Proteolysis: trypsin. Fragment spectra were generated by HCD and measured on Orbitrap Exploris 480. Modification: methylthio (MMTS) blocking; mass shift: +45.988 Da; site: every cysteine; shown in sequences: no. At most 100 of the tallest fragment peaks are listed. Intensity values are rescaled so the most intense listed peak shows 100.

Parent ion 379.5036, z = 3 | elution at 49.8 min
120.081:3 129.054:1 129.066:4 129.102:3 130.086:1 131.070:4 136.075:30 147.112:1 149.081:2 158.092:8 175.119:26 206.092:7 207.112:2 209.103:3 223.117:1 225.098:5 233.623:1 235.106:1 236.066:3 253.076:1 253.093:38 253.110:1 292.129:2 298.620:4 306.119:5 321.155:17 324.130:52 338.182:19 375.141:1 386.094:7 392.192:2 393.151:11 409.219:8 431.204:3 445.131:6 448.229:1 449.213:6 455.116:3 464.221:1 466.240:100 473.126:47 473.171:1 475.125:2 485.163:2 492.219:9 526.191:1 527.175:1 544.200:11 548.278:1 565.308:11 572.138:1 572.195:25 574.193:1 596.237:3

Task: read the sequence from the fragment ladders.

Given a precursor m/z of 379.5036 and a charge of 3+, the neutral mass equals 1135.489 Da.

y series, C-terminal end first, starting from the mass of water plus a proton (19.018):
y1 175.119: +156.101 = R
y2 338.182: +163.063 = Y
y3 409.219: +71.037 = A
y4 466.240: +57.021 = G
y5 565.308: +99.068 = V
The whole peptide (MH+) lies 571.19 above the last y ion, matching a gap of unknown composition

Beginning at a proton (1.007), read the b ions from the N-terminus:
b2 253.093: +252.086 = tentatively D + H, order unknown
b3 324.130: +71.037 = A
b4 473.126: +148.996 = C(+45.99)
b5 572.195: +99.069 = V

These steps get as far as [252.086 Da]ACVVGAYR, leaving the gaps open.

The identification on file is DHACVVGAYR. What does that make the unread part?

- DH: calculated 252.086, observed 252.086
Whole peptide: calculated 1135.490 Da, measured 1135.489.

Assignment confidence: confident, 99%
Annotation: {"y1": 175.119, "y2": 338.182, "y3": 409.219, "y4": 466.240, "y4++": 233.623, "y5": 565.308, "b2": 253.093, "b3": 324.130, "b4": 473.126, "b5": 572.195, "y1-NH3": 158.092, "y2-NH3": 321.155, "y3-NH3": 392.192, "y4-H2O": 448.229, "y4-NH3": 449.213, "y5-NH3": 548.278, "b3-H2O": 306.119, "b4-H2O": 455.116, "a2": 225.098, "a4": 445.131, "a5": 544.200, "int GA": 129.066, "int AY-CO": 207.112, "int HA": 209.103, "int AY": 235.106, "int GAY": 292.129, "imm(Y)": 136.075}